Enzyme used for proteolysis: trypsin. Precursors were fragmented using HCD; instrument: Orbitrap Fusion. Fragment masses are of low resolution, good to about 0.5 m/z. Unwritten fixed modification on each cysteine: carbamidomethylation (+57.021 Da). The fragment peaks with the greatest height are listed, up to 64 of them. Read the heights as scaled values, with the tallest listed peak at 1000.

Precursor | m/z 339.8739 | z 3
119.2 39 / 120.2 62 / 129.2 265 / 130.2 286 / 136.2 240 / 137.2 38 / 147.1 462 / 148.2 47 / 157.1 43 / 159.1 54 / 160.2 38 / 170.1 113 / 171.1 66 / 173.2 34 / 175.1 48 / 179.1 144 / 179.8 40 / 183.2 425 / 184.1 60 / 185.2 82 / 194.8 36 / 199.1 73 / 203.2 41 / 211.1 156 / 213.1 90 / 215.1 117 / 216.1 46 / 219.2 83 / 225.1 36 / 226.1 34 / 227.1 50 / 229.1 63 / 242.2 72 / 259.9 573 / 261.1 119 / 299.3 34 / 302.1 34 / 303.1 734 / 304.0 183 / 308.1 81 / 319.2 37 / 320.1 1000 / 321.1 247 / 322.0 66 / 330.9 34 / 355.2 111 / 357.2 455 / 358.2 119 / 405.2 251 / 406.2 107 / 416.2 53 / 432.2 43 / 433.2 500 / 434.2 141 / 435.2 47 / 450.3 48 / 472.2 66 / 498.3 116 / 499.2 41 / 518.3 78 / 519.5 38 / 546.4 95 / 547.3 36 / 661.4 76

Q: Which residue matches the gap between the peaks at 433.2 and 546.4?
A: Delta = 113.2; match: leucine or isoleucine (L/I) (residue mass 113.1).

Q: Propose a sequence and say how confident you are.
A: YRIIDPLK 99%

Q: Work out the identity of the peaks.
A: {"y1": 147.1, "y3^2": 179.1, "y2-18": 242.2, "b2-18": 302.1, "b2-17": 303.1, "b2": 320.1, "y3": 357.2, "y3 isotope": 358.2, "a3": 405.2, "b3-17": 416.2, "b3": 433.2, "b3 isotope": 434.2, "y4": 472.2, "b4": 546.4, "b4 isotope": 547.3, "b5": 661.4}

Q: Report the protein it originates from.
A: Protein HflC (BK022_00530, A0A1S1P5Q4), residues 99 to 106 (other genes whose proteins hold it: 2).

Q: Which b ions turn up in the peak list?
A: b2, b3, b4 and b5.

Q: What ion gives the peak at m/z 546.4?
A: m/z 546.4 corresponds to b4, i.e. the first 4 residues (YRII), charge 1+.

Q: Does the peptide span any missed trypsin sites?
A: 1 (after R2).